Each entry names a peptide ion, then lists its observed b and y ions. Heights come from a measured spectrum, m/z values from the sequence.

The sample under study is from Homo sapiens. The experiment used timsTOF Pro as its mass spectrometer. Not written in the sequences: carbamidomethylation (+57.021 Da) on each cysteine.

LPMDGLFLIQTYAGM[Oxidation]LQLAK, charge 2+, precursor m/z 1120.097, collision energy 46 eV
331.234	679	y(3)
627.317	309	b(6)
774.385	412	b(7)
776.433	556	y(7)
887.470	999	b(8)
1000.554	989	b(9)
1111.582	474	y(10)
1128.612	237	b(10)
1239.640	422	y(11)
1352.724	371	y(12)

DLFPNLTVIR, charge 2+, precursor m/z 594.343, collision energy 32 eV
387.271	851	y(3)
488.319	613	y(4)
601.403	999	y(5)
715.446	495	y(6)
812.499	772	y(7)

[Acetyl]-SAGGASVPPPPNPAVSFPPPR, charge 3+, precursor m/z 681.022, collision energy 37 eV
258.108	464	b(3)
315.130	321	b(4)
386.167	928	b(5)
466.277	449	y(4)
473.199	454	b(6)
541.293	459	y(10)++
638.346	999	y(12)++
686.872	556	y(13)++
700.378	459	y(6)
735.399	484	y(14)++
799.446	214	y(7)
1178.632	515	y(11)
1275.684	178	y(12)

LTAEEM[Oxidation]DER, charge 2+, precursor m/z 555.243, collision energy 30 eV
286.176	493	b(3)
304.162	392	y(2)
419.188	581	y(3)
566.224	343	y(4)
695.266	219	y(5)
824.309	215	y(6)
895.346	999	y(7)
996.394	317	y(8)

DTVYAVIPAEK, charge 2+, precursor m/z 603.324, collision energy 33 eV
276.155	859	y(2)
316.150	999	b(3)
444.245	591	y(4)
550.251	605	b(5)
557.329	753	y(5)
656.398	584	y(6)
727.435	520	y(7)
890.498	851	y(8)

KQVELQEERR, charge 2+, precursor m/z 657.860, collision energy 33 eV
485.272	395	b(4)
589.305	645	y(4)
717.364	999	y(5)
726.414	237	b(6)
830.448	196	y(6)
959.490	524	y(7)
1186.617	346	y(9)

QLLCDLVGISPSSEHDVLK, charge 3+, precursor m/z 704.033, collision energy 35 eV
355.234	587	b(3)
506.259	823	y(9)++
549.775	448	y(10)++
606.317	769	y(11)++
611.351	484	y(5)
630.292	527	b(5)
634.828	587	y(12)++
684.362	515	y(13)++
743.376	509	b(6)
798.417	478	y(15)++
827.426	297	y(7)
878.433	533	y(16)++
899.466	351	b(8)
914.458	242	y(8)
1011.511	999	y(9)
1012.550	890	b(9)
1098.543	502	y(10)
1099.582	54	b(10)
1268.648	339	y(12)

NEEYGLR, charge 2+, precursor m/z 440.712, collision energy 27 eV
288.203	669	y(2)
345.224	922	y(3)
373.135	561	b(3)
508.288	999	y(4)
637.330	569	y(5)
766.373	838	y(6)

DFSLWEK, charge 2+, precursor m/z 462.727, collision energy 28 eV
263.103	548	b(2)
276.155	439	y(2)
462.235	584	y(3)
575.319	584	y(4)
662.351	999	y(5)
809.419	554	y(6)

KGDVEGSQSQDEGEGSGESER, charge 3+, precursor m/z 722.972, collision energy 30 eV
301.151	693	b(3)
391.194	768	y(3)
401.190	520	b(8)++
508.736	239	b(10)++
529.262	319	b(5)
566.249	520	b(11)++
576.226	420	y(11)++
577.258	445	y(5)
630.771	441	b(12)++
640.255	306	y(12)++
659.281	453	b(13)++
664.290	336	y(6)
673.315	365	b(7)
683.771	189	y(13)++
721.311	999	y(7)
752.313	302	b(15)++
801.374	458	b(8)
850.354	285	y(8)
888.406	197	b(9)
907.375	777	y(9)
1016.464	336	b(10)
1036.418	332	y(10)
1131.491	88	b(11)
1151.445	327	y(11)
1260.534	294	b(12)
1317.555	248	b(13)

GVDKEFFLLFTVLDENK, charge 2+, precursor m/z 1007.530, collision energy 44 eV
390.198	999	y(3)
400.219	764	b(4)
505.225	752	y(4)
529.262	512	b(5)
618.309	860	y(5)
676.330	584	b(6)
717.378	385	y(6)
818.425	518	y(7)
823.398	554	b(7)
936.483	475	b(8)
965.494	295	y(8)
1078.578	415	y(9)
1191.662	879	y(10)
1338.730	343	y(11)

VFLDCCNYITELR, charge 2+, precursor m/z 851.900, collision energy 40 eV
247.144	158	b(2)
288.203	213	y(2)
360.228	298	b(3)
417.246	514	y(3)
475.255	576	b(4)
518.293	999	y(4)
631.377	689	y(5)
635.286	181	b(5)
794.441	352	y(6)
795.316	333	b(6)
908.484	892	y(7)
909.359	162	b(7)
1068.514	369	y(8)
1072.423	58	b(8)
1185.507	223	b(9)
1228.545	139	y(9)
1286.554	249	b(10)
1343.572	394	y(10)
1415.597	97	b(11)
1456.656	207	y(11)

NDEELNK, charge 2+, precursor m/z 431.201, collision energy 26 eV
230.077	78	b(2)
261.156	264	y(2)
359.120	101	b(3)
374.240	552	y(3)
488.162	49	b(4)
503.282	999	y(4)
601.246	142	b(5)
632.325	554	y(5)
747.352	501	y(6)